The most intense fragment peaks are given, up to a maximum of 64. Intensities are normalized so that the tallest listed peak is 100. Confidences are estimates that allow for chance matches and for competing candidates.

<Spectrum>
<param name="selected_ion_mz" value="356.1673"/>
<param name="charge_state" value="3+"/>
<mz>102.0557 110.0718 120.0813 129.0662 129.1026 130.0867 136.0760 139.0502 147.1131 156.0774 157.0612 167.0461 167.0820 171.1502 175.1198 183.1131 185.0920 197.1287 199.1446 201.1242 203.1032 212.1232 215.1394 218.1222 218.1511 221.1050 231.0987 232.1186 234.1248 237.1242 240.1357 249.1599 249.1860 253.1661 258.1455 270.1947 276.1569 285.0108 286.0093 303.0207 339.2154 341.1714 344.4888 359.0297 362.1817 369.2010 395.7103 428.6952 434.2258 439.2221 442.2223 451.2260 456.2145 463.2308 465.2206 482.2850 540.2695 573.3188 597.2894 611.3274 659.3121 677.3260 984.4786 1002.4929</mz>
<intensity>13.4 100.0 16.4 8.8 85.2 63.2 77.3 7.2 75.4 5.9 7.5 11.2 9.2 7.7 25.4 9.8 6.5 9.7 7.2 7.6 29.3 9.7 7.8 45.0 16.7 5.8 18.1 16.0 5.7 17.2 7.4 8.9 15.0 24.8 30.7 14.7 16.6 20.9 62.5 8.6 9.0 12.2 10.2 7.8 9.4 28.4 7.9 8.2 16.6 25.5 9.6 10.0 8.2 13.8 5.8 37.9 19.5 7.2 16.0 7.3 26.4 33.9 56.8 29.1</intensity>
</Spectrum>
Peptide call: M[Oxidation]EIHTYEK
Estimated confidence: firm
Modifications: oxidation on M1
Elemental formula: C46H71N11O16S
Theoretical neutral mass: 1065.4801 Da
Precursor error: -0.0 ppm
Bond coverage: 6 of 7
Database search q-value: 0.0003
From protein: Carboxypeptidase 1 (ypwA, P50848)
Taxon: Bacillus subtilis
Fragment annotation: 102.0557 [immonium E]; 110.0718 [immonium H]; 129.1026 [y1-H2O+]; 130.0867 [y1-NH3+]; 136.0760 [immonium Y]; 147.1131 [y1+]; 258.1455 [y2-H2O+]; 276.1569 [y2+]; 395.7103 [y6++]; 439.2221 [y3+]; 451.2260 [y7-H2O++]; 463.2308 [b4-CH4SO+]; 540.2695 [y4+]; 659.3121 [y5-H2O+]; 677.3260 [y5+]

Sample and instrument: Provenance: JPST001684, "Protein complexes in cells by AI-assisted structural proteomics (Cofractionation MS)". Derived from Bacillus subtilis subsp. subtilis str. 168. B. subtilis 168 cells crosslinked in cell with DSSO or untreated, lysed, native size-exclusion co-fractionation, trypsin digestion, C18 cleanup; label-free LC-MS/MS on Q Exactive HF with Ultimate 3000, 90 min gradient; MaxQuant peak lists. Experimental condition: strain: 168. The protease used was trypsin.